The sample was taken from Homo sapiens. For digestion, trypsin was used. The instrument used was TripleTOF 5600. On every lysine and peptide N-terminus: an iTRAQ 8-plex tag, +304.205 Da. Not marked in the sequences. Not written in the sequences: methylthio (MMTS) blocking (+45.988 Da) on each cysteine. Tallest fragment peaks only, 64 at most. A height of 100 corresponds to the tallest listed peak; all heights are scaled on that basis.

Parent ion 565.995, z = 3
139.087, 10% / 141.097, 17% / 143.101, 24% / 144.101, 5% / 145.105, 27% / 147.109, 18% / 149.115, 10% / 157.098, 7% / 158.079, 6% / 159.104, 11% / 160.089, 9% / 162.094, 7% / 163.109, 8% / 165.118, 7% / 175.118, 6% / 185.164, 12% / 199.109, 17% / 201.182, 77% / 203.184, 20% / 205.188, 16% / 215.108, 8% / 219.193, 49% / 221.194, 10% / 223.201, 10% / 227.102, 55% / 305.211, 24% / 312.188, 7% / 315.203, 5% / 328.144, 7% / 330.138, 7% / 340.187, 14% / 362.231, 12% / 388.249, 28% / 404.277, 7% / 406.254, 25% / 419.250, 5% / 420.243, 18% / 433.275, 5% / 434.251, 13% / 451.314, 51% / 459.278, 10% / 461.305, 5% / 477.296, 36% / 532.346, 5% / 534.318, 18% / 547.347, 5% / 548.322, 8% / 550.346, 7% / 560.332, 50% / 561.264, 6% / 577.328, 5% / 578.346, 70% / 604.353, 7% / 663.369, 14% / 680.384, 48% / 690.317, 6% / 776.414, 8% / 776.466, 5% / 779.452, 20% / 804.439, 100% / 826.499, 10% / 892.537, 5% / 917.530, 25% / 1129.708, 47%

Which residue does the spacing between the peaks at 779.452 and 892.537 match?
The gap is 113.085, which matches leucine or isoleucine (L/I), residue mass 113.084.

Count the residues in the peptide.
It has 10 residues.

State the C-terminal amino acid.
K, that is, lysine.

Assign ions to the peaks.
451.314: y1 +K
680.384: y3 +DN
779.452: y4 +V
892.537: y5 +I
406.254: b1 +T
477.296: b2 +A
578.346: b3 +T
804.439: b5 +PE
917.530: b6 +I
547.347: y2-H2O
663.369: y3-NH3
459.278: b2-H2O
560.332: b3-H2O
550.346: a3
340.187: PEI internal
305.211: tag ion

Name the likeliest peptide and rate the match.
TATPEIVDNK (confidence 0.99)

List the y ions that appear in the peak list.
y1, y3, y4 and y5.

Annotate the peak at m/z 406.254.
At m/z 406.254: b1, corresponding to the first residue (T), charge 1+.

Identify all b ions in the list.
b1, b2, b3, b5 and b6.

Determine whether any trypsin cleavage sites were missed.
No, none.